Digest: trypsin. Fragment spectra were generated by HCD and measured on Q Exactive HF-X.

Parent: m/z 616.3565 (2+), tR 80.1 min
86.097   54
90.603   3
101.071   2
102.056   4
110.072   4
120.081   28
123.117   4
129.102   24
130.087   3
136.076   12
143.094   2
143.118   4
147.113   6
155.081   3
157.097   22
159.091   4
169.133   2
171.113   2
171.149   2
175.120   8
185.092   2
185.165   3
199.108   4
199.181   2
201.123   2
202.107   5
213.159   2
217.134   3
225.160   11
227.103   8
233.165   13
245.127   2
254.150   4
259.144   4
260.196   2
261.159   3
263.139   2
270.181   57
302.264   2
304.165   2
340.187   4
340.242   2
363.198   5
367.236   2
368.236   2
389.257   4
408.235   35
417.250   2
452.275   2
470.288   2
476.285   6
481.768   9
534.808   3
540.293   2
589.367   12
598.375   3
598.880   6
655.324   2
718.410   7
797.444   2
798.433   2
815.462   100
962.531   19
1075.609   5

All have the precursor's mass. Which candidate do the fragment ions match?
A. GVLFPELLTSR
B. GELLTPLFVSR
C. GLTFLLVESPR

Option A.

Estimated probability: 0.99
Annotation:
86.097  immonium L/I
102.056  immonium E
120.081  immonium F
129.102  a2
157.097  b2
175.120  y1
185.165  internal VL-CO
199.108  internal PE-CO
213.159  internal VL
227.103  internal PE
233.165  internal LF-CO
245.127  y2-NH3
261.159  internal LF
270.181  b3
340.187  internal PEL
363.198  y3
389.257  a4
408.235  y7^2
417.250  b4
476.285  y4
481.768  y8^2
589.367  y5
718.410  y6
797.444  y7-H2O
798.433  y7-NH3
815.462  y7
962.531  y8
1075.609  y9